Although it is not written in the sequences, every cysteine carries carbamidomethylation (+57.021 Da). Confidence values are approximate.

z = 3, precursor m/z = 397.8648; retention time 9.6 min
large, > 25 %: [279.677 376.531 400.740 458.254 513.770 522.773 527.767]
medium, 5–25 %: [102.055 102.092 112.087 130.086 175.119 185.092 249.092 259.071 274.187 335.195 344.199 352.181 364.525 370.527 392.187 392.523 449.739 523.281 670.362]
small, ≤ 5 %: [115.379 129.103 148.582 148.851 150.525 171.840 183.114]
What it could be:
* M[Oxidation]EDIERQVR	0.99
Calculated monoisotopic mass: 1190.5714 Da
Share of listed intensity explained: 69%
Source protein: Structural maintenance of chromosomes protein 3 (SMC3, Q9UQE7)
Observed mass: 1190.573 Da
Residues whose order the peaks leave open: R6-Q7
Peak annotations: immonium E 102.055, immonium R-NH3 112.087, y(1)+ 175.119, a(2)+ 249.092, b(2)-H2O+ 259.071, y(2)+ 274.187, y(4)++ 279.677, y(5)-H2O++ 335.195, y(5)++ 344.199, precursor-CH4SO+++ 376.531, precursor-NH3+++ 392.187, precursor-NH3+++ 13C 392.523, y(6)++ 400.740, y(7)-NH3++ 449.739, y(7)++ 458.254, y(8)-H2O++ 513.770, y(8)++ 522.773, y(5)-NH3+ 670.362

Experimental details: The origin of the sample is Homo sapiens. The sample: method: Q Exactive, LC-MS/MS. The proteins were cleaved with trypsin. Which fragmentation method? HCD.